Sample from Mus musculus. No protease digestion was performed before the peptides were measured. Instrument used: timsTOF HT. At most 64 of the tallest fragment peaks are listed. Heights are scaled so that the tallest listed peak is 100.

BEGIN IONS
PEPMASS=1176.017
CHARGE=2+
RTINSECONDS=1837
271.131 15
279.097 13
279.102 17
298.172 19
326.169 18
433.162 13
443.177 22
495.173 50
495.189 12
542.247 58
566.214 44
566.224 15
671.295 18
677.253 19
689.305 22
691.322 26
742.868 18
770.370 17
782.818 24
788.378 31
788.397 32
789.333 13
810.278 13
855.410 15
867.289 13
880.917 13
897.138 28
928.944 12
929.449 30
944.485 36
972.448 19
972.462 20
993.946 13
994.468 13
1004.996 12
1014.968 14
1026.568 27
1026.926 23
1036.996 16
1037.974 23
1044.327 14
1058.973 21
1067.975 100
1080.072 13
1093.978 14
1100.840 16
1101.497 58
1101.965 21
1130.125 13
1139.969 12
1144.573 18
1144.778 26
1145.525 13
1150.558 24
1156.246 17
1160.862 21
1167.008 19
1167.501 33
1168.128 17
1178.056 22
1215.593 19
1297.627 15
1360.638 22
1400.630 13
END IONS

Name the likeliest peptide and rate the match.
SEPEVFVRPQDSIGDEASEEM - 0.99

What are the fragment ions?
279.102 y2 | 326.169 PEV internal | 443.177 b4 | 495.173 y4 | 542.247 b5 | 566.214 y5 | 671.295 b6-H2O | 677.253 y6-H2O | 689.305 b6 | 742.868 b13++ | 770.370 b7-H2O | 788.378 b7 | 810.278 y7 | 867.289 y8 | 928.944 b17++ | 944.485 b8 | 972.448 b18++ | 1058.973 y19-H2O++ | 1067.975 y19++ | 1101.497 b20++ | 1167.008 precursor-H2O++ | 1167.501 precursor-NH3++

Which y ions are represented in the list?
y2, y4, y5, y7, y8 and y19.

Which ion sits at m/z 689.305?
Ion b6 is the peak at m/z 689.305: the first 6 residues (SEPEVF), charge 1+.